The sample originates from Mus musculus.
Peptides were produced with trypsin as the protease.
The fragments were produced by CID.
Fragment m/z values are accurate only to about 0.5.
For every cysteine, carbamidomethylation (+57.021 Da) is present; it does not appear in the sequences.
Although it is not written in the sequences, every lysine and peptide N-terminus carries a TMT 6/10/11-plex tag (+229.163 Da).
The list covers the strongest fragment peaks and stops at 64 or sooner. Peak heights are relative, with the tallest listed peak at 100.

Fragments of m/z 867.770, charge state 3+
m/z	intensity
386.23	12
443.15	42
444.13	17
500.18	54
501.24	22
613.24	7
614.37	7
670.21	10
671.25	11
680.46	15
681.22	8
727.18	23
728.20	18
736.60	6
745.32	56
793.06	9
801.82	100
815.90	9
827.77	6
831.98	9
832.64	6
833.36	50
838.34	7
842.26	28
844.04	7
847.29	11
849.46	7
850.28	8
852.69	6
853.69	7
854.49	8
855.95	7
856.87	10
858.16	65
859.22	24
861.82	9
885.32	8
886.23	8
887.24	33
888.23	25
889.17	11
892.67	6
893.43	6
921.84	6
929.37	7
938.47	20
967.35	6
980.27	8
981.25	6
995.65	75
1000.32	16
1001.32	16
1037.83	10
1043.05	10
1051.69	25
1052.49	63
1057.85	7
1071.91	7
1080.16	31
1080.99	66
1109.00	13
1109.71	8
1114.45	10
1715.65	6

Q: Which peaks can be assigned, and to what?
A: 443.15 = y4; 500.18 = y5 +G; 613.24 = y6 +L; 670.21 = y7 +G; 727.18 = y8 +G; 887.24 = y9 +C; 671.25 = b4; 885.32 = b6 +TL; 680.46 = b10 2+; 745.32 = b11 2+ +E; 858.16 = b13 2+ +LL; 1051.69 = b17 2+; 1080.16 = b18 2+ +G; 1109.00 = b19 2+ +G; 386.23 = y3 or a2; 801.82 = y15 2+ or b12 2+; 850.28 = y16-NH3 2+ or y16-H2O 2+; 1000.32 = y10 or b7; 861.82 = precursor-H2O 3+; 444.13 = y4 M+1; 501.24 = y5 M+1

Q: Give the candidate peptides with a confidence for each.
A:
1. LAQETLDCQAELLCGGLGGPNR (0.99)